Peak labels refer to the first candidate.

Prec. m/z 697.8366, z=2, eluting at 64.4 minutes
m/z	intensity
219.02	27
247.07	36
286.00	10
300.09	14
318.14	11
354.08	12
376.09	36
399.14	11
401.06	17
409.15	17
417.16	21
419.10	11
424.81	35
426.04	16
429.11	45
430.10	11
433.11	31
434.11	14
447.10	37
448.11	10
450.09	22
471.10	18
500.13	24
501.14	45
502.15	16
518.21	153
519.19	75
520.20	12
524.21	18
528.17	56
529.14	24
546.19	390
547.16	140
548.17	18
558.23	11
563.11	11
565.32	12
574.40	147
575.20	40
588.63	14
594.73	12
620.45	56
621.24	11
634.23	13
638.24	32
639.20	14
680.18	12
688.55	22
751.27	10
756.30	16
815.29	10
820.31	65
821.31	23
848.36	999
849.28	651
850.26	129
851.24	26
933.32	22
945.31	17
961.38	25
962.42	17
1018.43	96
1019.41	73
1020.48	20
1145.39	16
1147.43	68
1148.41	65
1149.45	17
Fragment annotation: 450.09 (y4), 820.31 (y8), 933.32 (y9 +L), 219.02 (b2 +AF), 433.11 (y4-17), 546.19 (y5-17), 821.31 (y8 13C)
Best candidate: AFNELGEALAECK, 0.60; another sequence or form, 0.40

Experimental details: Protease for the digest: trypsin. Precursors were fragmented using CID. MS2 resolution: low (0.5 m/z tolerance).